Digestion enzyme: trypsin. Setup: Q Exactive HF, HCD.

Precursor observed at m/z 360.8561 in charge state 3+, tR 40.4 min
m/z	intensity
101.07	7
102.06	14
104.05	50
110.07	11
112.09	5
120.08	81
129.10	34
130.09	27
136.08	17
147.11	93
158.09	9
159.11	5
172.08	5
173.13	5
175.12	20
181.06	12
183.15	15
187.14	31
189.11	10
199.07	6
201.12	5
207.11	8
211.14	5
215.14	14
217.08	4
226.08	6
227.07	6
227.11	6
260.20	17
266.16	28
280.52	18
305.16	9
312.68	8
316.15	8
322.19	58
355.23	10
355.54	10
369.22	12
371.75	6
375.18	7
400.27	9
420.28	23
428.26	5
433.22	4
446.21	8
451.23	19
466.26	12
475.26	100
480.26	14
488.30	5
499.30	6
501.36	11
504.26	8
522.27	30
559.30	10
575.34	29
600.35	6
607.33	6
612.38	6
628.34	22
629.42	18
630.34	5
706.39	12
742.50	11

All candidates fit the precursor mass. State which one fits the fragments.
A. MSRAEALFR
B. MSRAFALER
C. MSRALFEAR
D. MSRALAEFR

Which one? D, MSRALAEFR. Matched b and y ion counts: 6 for A, 5 for B, 7 for C and 10 for D.

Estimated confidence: highly likely
Interpreted peaks: 102.06 Imm-E, 104.05 Imm-M, 112.09 Imm-R-17, 120.08 Imm-F, 158.09 y1-17, 175.12 y1, 305.16 y2-17, 322.19 y2, 375.18 b3, 428.26 internal SRAL, 433.22 y3-18, 446.21 b4, 451.23 y3, 466.26 y8-18^2, 475.26 y8^2, 504.26 y4-18, 522.27 y4, 559.30 b5, 630.34 b6, 706.39 y6